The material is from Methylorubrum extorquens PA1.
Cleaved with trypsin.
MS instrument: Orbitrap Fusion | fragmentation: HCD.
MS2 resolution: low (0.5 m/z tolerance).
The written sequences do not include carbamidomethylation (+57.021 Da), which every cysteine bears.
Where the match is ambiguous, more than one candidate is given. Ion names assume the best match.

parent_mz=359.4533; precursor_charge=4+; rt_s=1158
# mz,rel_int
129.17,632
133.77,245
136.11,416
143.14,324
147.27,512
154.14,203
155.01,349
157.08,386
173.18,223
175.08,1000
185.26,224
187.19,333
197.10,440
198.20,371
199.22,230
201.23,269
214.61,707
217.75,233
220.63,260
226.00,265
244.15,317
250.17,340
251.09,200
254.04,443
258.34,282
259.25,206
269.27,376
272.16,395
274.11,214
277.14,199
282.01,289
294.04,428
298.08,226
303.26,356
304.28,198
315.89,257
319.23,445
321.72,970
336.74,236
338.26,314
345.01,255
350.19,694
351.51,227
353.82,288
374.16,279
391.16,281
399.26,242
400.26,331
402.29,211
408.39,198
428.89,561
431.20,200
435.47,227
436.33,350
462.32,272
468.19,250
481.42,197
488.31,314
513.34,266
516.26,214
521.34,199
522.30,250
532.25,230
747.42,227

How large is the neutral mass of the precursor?
Taking the proton mass 1.00728 off the m/z and then multiplying by 4 gives 1433.784 Da.

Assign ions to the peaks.
175.08 → y1
129.17 → a1
254.04 → y2-H2O
294.04 → b2
272.16 → y2
157.08 → y1-H2O
277.14 → b2-NH3

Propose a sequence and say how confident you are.
RHTGLIDVDRPR (prob. 95%)

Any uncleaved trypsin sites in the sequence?
After R1; 1 in total.

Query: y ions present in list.
y1 and y2.

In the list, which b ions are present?
b2.

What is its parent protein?
2'-deoxycytidine 5'-triphosphate deaminase (KEC54_01770, A0AAX3WFS5), residues 219 to 230; the same sequence is also encoded elsewhere (other genes: 1).